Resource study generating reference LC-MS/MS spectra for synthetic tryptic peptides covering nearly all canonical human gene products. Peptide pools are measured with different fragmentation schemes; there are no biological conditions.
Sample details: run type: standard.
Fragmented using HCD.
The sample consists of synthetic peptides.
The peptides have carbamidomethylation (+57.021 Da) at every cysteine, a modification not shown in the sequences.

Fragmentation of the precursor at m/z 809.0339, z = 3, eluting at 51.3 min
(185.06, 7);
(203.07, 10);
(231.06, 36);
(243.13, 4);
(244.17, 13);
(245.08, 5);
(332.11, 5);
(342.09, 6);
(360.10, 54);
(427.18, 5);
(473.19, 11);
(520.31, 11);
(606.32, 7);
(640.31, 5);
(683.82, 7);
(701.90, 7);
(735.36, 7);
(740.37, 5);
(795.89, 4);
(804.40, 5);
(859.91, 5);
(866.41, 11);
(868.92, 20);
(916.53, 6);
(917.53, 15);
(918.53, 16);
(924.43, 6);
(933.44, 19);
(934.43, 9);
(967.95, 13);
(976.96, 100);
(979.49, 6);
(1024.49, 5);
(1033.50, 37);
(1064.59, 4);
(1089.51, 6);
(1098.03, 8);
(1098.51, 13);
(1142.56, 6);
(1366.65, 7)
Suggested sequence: DDELSEEQISHYLMEFGGTPK, very strong, 99%
Mods: none; Monoisotopic mass: 2424.0791 Da; Precursor mass error: +0.3 ppm; Backbone bonds with an ion: 15 of 20
Fragment assignments: 244.17: y(2)+, 606.32: y(6)+, 735.36: y(7)+, 866.41: y(8)+, 979.49: y(9)+, 1142.56: y(10)+, 640.31: y(11)++, 1366.65: y(12)+, 683.82: y(12)++, 740.37: y(13)++, 804.40: y(14)++, 868.92: y(15)++, 933.44: y(16)++, 976.96: y(17)++, 1033.50: y(18)++, 1098.03: y(19)++, 231.06: b(2)+, 360.10: b(3)+, 473.19: b(4)+, 795.89: y(14)-NH3++, 859.91: y(15)-H2O++, 924.43: y(16)-H2O++, 967.95: y(17)-H2O++, 1024.49: y(18)-H2O++, 1089.51: y(19)-NH3++, 342.09: b(3)-H2O+, 203.07: a(2)+, 332.11: a(3)+, 243.13: EL internal, 245.08: DE internal